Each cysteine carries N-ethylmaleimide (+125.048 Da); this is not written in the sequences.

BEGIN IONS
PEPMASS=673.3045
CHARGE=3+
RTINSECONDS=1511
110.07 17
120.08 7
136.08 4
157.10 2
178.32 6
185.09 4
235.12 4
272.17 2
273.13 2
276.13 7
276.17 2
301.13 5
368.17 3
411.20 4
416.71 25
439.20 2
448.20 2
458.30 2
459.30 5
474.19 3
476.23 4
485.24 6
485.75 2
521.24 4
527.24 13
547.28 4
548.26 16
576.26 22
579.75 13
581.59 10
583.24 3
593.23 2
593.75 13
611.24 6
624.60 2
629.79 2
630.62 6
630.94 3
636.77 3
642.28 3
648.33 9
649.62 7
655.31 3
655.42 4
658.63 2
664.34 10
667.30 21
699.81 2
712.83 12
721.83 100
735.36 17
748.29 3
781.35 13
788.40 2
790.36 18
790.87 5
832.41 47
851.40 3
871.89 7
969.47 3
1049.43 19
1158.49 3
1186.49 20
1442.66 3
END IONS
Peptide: AGFYHPSSSDHPSTSSTPR - 99%
Mods: none
Formula: C86H124N26O31
Calculated mass: 2016.8926 Da
Precursor error: -0.5 ppm
Intensity explained: 82%
Bonds covered: 12 of 18
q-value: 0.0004
From protein: FGENESH: predicted gene_7.461 protein (FGENESH: predicted gene_7.461, A0A0K3CI88)
Position in protein: 414-432
Taxon: Rhodotorula toruloides
Precursor neutral mass: 2016.892 Da
Assigned peaks: [(721.83, "y14^2"), (832.41, "y8"), (416.71, "y8^2"), (576.26, "b5"), (667.30, "precursor-18^3"), (1186.49, "b11"), (1049.43, "b10"), (790.36, "y15^2"), (110.07, "immonium H"), (735.36, "y7"), (548.26, "a5"), (593.75, "b11^2"), (781.35, "y15-18^2"), (712.83, "y14-18^2"), (581.59, "y16^3"), (648.33, "y6"), (120.08, "immonium F"), (649.62, "y18^3"), (276.13, "b3"), (871.89, "y16^2"), (611.24, "internal-PSSSDH"), (485.24, "y9^2"), (630.62, "y17^3"), (301.13, "internal-YH"), (411.20, "a4"), (476.23, "y9-18^2"), (547.28, "y5"), (235.12, "internal-HP"), (136.08, "immonium Y"), (185.09, "internal-PS"), (969.47, "y9"), (642.28, "b12^2"), (1158.49, "a11"), (273.13, "internal-YH-28"), (629.79, "y12^2"), (157.10, "internal-PS-28"), (272.17, "y2"), (439.20, "b4"), (448.20, "internal-FYH")]

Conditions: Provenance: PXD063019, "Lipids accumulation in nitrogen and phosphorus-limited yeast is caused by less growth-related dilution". Organisms in this study: Yarrowia lipolytica and Rhodotorula toruloides. Recorded for this sample: strain: IFO0880; material: cells; method: label-free data-dependent acquisition, Orbitrap Fusion Lumos. The sample was digested using trypsin. MS/MS fragmentation: HCD.